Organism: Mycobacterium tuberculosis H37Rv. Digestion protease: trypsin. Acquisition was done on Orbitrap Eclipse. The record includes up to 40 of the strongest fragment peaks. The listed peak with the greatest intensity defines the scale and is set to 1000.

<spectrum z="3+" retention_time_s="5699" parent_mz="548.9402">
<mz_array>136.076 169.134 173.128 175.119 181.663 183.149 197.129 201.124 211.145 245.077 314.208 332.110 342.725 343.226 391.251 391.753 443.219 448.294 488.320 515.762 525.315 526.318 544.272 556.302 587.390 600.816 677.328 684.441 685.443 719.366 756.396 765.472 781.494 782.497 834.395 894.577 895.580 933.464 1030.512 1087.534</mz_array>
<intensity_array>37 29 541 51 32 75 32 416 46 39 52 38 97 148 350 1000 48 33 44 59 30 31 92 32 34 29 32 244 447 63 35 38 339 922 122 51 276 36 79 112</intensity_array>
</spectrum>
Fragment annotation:
175.119	y1 +R
443.219	y3 +MH
556.302	y4 +L
719.366	y5 +Y
834.395	y6 +D
933.464	y7 +V
1030.512	y8 +P
515.762	y8^2
1087.534	y9 +G
544.272	y9^2
600.816	y10^2 +L
201.124	b2 +LS
173.128	a2
332.110	internal SDE
136.076	immonium Y
Top candidate: LSDELGPVDYLMHR
Certainty: 99%
Theoretical neutral mass: 1643.7977 Da; Mass error: +0.6 ppm; Share of listed intensity explained: 28%; Bond coverage: 10 of 13; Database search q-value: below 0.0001; Protein: Putative diacyglycerol O-acyltransferase Rv2484c (Rv2484c, P9WKB3); Protein's organism: Mycobacterium tuberculosis
Likely co-fragmented peptide: TVLPPVLSIR, 2+, precursor 547.85. Ions: b3 314.208, y4 488.320, y5 587.390, y6 684.441, y7 781.494, y8 894.577